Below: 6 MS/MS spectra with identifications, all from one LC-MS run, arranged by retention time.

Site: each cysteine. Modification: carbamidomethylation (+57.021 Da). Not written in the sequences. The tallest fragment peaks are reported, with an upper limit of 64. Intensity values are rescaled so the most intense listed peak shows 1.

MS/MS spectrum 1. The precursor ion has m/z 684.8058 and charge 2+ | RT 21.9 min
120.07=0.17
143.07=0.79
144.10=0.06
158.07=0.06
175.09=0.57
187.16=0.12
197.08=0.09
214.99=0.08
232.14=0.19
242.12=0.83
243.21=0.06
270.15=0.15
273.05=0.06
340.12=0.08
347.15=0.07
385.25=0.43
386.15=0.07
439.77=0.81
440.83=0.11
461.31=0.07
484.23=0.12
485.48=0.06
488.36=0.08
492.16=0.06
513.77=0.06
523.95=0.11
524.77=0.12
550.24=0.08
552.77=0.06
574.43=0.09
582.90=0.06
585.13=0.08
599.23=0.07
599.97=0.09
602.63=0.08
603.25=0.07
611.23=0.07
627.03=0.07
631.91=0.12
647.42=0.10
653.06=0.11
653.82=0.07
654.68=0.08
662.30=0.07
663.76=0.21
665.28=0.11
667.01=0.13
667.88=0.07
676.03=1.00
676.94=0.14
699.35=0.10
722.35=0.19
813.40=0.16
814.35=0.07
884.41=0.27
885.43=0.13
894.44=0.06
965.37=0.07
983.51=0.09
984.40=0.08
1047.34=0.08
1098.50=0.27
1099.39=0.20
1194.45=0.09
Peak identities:
y1 +R 175.09
y3 +GD 347.15
y5 +GG 461.31
y7 +GF 665.28
y8 +G 722.35
y9^2+ +R 439.77
y13^2+ 582.90
y14^2+ +G 611.23
b7 647.42
b11 965.37
b14 +GGD 1194.45
y1-NH3 158.07
y2-NH3 273.05
y10-H2O^2+ 488.36
b2-H2O 187.16
parent-H2O^2+ 676.03
Assignment: FGGGGDRGGFGGGDR
Chance of being right: 0.99
Intensity explained: 34%
Bonds covered: 9 of 14
Neutral mass: 1367.597 Da
Residues the ladder does not order: G3-D6, G9-F10, G13-D14

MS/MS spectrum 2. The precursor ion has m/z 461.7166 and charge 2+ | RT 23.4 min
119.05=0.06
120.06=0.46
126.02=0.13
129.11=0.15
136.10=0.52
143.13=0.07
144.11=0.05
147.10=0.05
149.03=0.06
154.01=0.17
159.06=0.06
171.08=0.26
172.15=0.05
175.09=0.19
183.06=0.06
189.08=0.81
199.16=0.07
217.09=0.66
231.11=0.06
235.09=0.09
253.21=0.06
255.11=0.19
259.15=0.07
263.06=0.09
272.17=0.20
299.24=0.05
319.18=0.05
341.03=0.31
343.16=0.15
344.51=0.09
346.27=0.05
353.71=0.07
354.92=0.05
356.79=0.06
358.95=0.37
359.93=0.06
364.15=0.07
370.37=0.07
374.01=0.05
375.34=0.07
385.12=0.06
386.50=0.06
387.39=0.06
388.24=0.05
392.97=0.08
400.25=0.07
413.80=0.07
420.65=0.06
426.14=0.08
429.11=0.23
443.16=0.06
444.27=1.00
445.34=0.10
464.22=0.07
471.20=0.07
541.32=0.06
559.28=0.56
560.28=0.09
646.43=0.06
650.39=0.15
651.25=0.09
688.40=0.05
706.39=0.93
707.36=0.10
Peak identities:
y1 +R 175.09
y2 +P 272.17
y3 +A 343.16
y4 +T 444.27
y5 +D 559.28
y6 +F 706.39
y6^2+ 353.71
b2 +SE 217.09
b3 +F 364.15
y2-NH3 255.11
y5-H2O 541.32
y6-H2O 688.40
b2-H2O 199.16
a2 189.08
immonium F 120.06
y4 iso1 445.34
y5 iso1 560.28
y6 iso1 707.36
Assignment: SEFDTAPR
Chance of being right: 0.99
Intensity explained: 55%
Bonds covered: 6 of 7
Neutral mass: 921.419 Da
Residues the ladder does not order: S1-E2

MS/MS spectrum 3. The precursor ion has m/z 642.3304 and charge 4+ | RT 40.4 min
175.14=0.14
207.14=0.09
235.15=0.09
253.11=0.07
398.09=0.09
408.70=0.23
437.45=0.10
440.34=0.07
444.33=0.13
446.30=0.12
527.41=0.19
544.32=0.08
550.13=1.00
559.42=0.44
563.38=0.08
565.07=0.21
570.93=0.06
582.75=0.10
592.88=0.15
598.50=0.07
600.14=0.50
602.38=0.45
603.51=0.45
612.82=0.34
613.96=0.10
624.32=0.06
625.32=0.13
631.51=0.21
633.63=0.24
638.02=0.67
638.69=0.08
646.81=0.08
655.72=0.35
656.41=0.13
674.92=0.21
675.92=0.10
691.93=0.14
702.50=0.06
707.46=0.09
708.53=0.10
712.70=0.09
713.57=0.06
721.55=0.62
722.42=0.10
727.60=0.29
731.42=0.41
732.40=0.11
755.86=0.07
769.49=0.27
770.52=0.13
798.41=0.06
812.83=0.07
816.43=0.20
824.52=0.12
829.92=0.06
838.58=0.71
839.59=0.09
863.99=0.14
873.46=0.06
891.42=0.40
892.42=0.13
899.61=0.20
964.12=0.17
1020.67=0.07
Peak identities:
y1 +R 175.14
y4 +GLV 444.33
y6 +GT 602.38
y7 +E 731.42
y8 +C 891.42
y8^2+ 446.30
y10^2+ +PH 563.38
y12^2+ +PC 691.93
y15^2+ +STR 863.99
y16^2+ +A 899.61
y16^3+ 600.14
y17^2+ +E 964.12
y18^2+ +L 1020.67
b5 527.41
b7 +LE 769.49
b11^2+ 592.88
b13^2+ +PC 721.55
b15^2+ +PH 838.58
b15^3+ 559.42
b16^3+ +C 612.82
b17^3+ +E 655.72
b22^3+ 798.41
y8-H2O 873.46
b2-NH3 253.11
parent-H2O^4+ 638.02
y7 iso1 732.40
b7 iso1 770.52
y8 iso1 892.42
Assignment: LRTGVLEASTRPCPHCEGTGLVR
Chance of being right: 0.99
Intensity explained: 57%
Bonds covered: 11 of 22
Neutral mass: 2565.292 Da
Residues the ladder does not order: L1-V5, S9-R11, P12-C13, P14-H15, G18-T19, G20-V22

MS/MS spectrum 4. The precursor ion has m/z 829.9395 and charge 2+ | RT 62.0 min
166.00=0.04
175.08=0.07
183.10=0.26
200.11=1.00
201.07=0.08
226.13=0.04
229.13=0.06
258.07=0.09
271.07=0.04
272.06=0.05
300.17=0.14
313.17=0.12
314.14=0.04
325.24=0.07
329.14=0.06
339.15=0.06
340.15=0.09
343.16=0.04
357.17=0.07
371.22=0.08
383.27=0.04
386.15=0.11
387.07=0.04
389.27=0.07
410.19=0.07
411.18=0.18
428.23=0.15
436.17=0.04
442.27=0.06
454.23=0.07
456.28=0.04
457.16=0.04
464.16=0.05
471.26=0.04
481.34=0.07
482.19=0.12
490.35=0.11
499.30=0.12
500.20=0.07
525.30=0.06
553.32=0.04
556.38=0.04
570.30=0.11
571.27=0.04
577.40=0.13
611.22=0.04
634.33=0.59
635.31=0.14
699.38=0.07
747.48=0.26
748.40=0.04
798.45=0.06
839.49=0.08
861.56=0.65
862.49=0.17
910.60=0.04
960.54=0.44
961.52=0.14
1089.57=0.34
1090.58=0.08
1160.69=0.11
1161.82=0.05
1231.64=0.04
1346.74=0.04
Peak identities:
y1 +R 175.08
y3 +TI 389.27
y4 +T 490.35
y5 +S 577.40
y6 +G 634.33
y7 +L 747.48
y8 +N 861.56
y9 +V 960.54
y10 +E 1089.57
y11 +A 1160.69
y12 +A 1231.64
y13 +D 1346.74
b2 +AQ 200.11
b3 +L 313.17
b4 +D 428.23
b5 +A 499.30
b6 +A 570.30
b7 +E 699.38
b8 +V 798.45
y3-H2O 371.22
b2-NH3 183.10
b4-H2O 410.19
b4-NH3 411.18
b5-H2O 481.34
b5-NH3 482.19
b6-NH3 553.32
a5 471.26
b6 iso1 571.27
y6 iso1 635.31
y7 iso1 748.40
y8 iso1 862.49
y9 iso1 961.52
y10 iso1 1090.58
y11 iso1 1161.82
Assignment: AQLDAAEVNLGSTTIR
Chance of being right: 0.99
Intensity explained: 77%
Bonds covered: 13 of 15
Neutral mass: 1657.864 Da
Residues the ladder does not order: A1-Q2, T14-I15

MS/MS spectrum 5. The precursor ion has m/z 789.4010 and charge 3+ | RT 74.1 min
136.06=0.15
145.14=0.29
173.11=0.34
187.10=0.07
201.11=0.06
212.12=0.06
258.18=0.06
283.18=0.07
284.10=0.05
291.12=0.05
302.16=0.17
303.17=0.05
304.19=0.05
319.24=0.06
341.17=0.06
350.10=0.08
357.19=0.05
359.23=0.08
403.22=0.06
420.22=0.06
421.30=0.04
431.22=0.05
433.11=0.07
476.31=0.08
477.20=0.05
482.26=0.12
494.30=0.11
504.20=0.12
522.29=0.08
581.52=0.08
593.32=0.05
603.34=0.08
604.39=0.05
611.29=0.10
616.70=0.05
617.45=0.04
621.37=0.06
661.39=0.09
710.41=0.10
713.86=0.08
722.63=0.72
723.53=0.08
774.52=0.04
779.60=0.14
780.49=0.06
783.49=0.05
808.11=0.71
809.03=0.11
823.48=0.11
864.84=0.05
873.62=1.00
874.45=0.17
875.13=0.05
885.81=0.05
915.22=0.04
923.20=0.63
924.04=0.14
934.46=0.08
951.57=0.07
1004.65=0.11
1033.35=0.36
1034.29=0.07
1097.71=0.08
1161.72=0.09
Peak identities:
y3 +GSR 319.24
y4 +Y 482.26
y5 +E 611.29
y6 +V 710.41
y7 +L 823.48
y8 +K 951.57
y10 +PI 1161.72
y10^2+ 581.52
y13^2+ +PNA 722.63
y14^2+ +N 779.60
y15^2+ +G 808.11
y16^2+ +M 873.62
y17^2+ +V 923.20
y18^2+ +Y 1004.65
y19^2+ +G 1033.35
y20^2+ +E 1097.71
b2 +TA 173.11
b3 +E 302.16
b4 +G 359.23
b5 +Y 522.29
b6 +V 621.37
b4-H2O 341.17
b5-H2O 504.20
a2 145.14
a5 494.30
immonium Y 136.06
Assignment: TAEGYVMGNPNAPIKLVEYGSR
Chance of being right: 0.99
Intensity explained: 70%
Bonds covered: 15 of 21
Neutral mass: 2365.181 Da
Residues the ladder does not order: T1-A2, P10-A12, P13-I14, G20-R22

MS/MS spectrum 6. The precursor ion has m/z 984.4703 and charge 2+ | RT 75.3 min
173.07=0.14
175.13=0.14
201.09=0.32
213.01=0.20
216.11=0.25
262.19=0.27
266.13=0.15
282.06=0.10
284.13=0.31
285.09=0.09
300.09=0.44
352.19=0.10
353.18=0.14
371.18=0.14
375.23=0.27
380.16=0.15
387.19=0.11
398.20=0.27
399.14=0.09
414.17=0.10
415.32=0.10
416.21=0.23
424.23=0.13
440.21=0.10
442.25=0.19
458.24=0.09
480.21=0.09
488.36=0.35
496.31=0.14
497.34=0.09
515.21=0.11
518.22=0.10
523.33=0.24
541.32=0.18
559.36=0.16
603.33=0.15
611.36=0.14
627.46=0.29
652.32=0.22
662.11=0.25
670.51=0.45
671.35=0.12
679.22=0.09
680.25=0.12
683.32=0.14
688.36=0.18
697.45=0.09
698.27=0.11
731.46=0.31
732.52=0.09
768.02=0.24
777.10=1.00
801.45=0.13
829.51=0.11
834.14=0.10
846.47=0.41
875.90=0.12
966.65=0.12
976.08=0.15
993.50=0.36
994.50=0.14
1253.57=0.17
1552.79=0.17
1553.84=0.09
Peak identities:
y1 +R 175.13
y2 +S 262.19
y3 +L 375.23
y4 +L 488.36
y5 +D 603.33
y6 +Q 731.46
y7 +D 846.47
y8 +F 993.50
y10 +PY 1253.57
y10^2+ 627.46
y13 +PDS 1552.79
y13^2+ 777.10
y14^2+ +N 834.14
b2 +LS 201.09
b4 +TN 416.21
y7-NH3 829.51
b3-H2O 284.13
b4-H2O 398.20
b5-NH3 496.31
b6-NH3 611.36
b7-NH3 698.27
a2 173.07
y6 iso1 732.52
y8 iso1 994.50
y13 iso1 1553.84
Assignment: LSTNPDSPYFDQDLLSR
Chance of being right: 0.99
Intensity explained: 50%
Bonds covered: 12 of 16
Neutral mass: 1966.926 Da
Residues the ladder does not order: L1-S2, P5-S7, P8-Y9

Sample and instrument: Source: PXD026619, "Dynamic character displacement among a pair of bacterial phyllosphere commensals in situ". The study covers Rhizobium sp. Leaf68 and Sphingomonas sp. Leaf257. The peptides result from digestion with trypsin. Instrument: Orbitrap Fusion, HCD. Fragment masses are of low resolution, good to about 0.5 m/z.